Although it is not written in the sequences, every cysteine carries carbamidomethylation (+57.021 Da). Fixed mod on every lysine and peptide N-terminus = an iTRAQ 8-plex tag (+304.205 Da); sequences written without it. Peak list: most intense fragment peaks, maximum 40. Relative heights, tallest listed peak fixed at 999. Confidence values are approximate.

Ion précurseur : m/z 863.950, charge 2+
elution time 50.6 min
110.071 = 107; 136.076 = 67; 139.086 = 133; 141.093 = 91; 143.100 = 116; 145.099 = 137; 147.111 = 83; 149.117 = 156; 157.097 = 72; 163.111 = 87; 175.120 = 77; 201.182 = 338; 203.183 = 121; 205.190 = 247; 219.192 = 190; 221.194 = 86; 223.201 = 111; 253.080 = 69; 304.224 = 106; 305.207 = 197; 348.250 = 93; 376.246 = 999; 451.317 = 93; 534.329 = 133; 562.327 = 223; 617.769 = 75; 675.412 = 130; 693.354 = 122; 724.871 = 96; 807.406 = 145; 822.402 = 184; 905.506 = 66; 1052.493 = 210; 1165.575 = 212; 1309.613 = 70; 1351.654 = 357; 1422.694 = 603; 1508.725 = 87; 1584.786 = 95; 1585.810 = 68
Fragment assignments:
- y5+, 693.354
- y6+ +E, 822.402
- y8+ +TE, 1052.493
- y9+ +L, 1165.575
- y10+ +W, 1351.654
- b1+ +A, 376.246
- b2+ +W, 562.327
- b3+ +L, 675.412
- b5+ +TE, 905.506
- b9++, 724.871
- a1+, 348.250
- a2+, 534.329
Top hit: AWLTEEREEFL [0.99]
PTMs: only the fixed ones | Formula: C72[13C]7H119N18[15N]O24 | Intensity explained: 42% | Backbone bonds with an ion: 6 of 10 | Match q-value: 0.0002 | Species: Penaeus vannamei

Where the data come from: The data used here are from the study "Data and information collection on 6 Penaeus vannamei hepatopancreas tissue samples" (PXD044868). Species: Penaeus vannamei. Sample conditions: material: hepatopancreas; treatment: white spot syndrome virus infection; time: 12 h post infection. Digestion enzyme: trypsin. The instrument used was Q Exactive HF.